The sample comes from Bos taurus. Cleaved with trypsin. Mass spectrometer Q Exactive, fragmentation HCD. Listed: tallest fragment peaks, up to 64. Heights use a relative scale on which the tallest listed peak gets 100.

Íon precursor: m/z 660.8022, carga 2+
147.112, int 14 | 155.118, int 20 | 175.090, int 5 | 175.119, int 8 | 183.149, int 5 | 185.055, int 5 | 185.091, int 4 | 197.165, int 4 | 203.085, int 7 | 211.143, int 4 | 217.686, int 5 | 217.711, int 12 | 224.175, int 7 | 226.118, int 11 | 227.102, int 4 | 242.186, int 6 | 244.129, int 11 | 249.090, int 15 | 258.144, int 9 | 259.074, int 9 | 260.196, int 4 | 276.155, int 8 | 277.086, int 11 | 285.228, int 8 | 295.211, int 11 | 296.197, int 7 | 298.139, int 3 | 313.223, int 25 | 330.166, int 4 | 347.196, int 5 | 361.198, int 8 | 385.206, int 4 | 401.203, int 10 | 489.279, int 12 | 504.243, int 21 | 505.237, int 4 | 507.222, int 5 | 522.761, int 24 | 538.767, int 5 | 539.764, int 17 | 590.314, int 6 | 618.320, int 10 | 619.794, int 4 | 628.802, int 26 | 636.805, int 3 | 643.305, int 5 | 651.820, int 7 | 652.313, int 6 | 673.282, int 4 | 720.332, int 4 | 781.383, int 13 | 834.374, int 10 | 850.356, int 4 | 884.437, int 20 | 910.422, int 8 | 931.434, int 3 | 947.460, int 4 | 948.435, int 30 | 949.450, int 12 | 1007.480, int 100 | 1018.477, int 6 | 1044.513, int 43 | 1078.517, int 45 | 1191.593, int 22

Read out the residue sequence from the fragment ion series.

Precursor (2+) at m/z 660.8022: neutral mass 1319.590 Da.

y series (read from the C-terminus; start 19.018, water plus a proton):
y1 147.112: +128.094 = K
y2 276.155: +129.043 = E
y3 347.196: +71.041 = A
y4 507.222: +160.026 = C(+57.02)
y6 720.332: +213.110 = perhaps G + R, or N + V (order unknown)
y7 834.374: +114.042 = N
y8 947.460: +113.086 = L/I
y9 1044.513: +97.053 = P
The whole peptide (MH+) lies 276.08 above the last y ion, matching perhaps E + M(+15.99) (order unknown)

So far the sequence reads (276.08 Da)PLN(213.110 Da)C[+57.0215]AEK, with masses in place of the unread parts. L = Leu or Ile.

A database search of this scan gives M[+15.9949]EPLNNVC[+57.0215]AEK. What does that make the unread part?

The gap of 276.08 is M[+15.9949]E, calculated 276.078.
The gap of 213.110 is NV, calculated 213.111.
The peptide's calculated mass is 1319.585 Da.

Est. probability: 0.99
Annotated peaks: 147.112 y1 +K | 276.155 y2 +E | 347.196 y3 +A | 507.222 y4 +C[+57.0215] | 720.332 y6 +NV | 834.374 y7 +N | 947.460 y8 +L | 1044.513 y9 +P | 522.761 y9++ | 277.086 b2 +M[+15.9949]E | 258.144 y2-H2O | 330.166 y3-NH3 | 259.074 b2-H2O | 249.090 a2 | 628.802 parent-CH4SO++
Likely also present: KLAPEYEAAATR/2 at m/z 660.35, with 175.119 y1 | 242.186 b2 | 313.223 b3 | 489.279 y5 | 618.320 y6 | 781.383 y7 | 910.422 y8 | 1007.480 y9 | 1078.517 y10 | 1191.593 y11